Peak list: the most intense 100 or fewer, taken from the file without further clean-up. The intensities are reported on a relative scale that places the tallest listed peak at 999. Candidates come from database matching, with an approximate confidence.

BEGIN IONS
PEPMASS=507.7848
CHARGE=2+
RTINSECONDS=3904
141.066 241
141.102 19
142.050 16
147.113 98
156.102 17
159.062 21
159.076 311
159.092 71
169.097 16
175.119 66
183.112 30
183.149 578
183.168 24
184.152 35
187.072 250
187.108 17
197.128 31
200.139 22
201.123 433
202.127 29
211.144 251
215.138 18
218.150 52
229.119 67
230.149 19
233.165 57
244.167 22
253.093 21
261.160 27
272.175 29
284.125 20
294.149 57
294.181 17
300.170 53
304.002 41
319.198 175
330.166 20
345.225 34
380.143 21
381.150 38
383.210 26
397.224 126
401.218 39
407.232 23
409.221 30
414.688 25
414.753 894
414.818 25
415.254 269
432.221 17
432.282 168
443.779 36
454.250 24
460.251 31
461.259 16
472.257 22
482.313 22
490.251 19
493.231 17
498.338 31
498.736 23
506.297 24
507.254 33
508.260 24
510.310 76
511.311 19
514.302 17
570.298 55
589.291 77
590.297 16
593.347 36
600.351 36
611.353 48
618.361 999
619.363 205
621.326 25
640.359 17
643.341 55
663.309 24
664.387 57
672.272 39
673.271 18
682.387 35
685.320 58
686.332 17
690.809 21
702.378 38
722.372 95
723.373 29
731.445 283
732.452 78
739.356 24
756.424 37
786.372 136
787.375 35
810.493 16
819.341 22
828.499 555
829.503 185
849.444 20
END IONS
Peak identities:
618.361 → y5
414.753 → y7++
183.149 → int PI-CO
828.499 → y7
201.123 → y2-NH3
159.076 → a2
731.445 → y6
415.254 → y7++ M+1
211.144 → int PI
187.072 → b2
619.363 → y5 M+1
829.503 → y7 M+1
319.198 → y3
432.282 → y4
397.224 → int PIW
147.113 → y1
732.452 → y6 M+1
510.310 → int PIWL
159.092 → immonium W
300.170 → int IW
218.150 → y2
611.353 → int PIWLT
401.218 → int WLT
600.351 → y5-H2O
184.152 → int PI-CO M+1
197.128 → int LT-H2O
202.127 → y2-NH3 M+1
272.175 → int IW-CO
383.210 → int WLT-H2O
200.139 → y2-H2O
472.257 → int WLTA
284.125 → b3
511.311 → int PIWL M+1
215.138 → int LT
514.302 → int IWLT
810.493 → y7-H2O
Matches:
1. GEPIWLTAK: 0.99
Mods: none
Elemental formula: C48H75N11O13
Theoretical neutral mass: 1013.5546 Da
Share of listed intensity explained: 74%
Bonds covered: 7 of 8
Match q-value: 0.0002
Residues the ladder does not order: G1-E2
Probable co-eluting peptide: DHQYQFLEDAVR [z=3] - y1 175.119, b2 253.093, y3 345.225, b3 381.150, y4 460.251, y5 589.291, b5 672.272, y6 702.378, b6 819.341, y7 849.444

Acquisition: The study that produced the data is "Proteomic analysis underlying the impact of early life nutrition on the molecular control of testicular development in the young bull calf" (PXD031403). Species: Bos taurus. Experimental condition: material: testes parenchyma. Cleavage enzyme: trypsin. These are HCD spectra acquired on Q Exactive.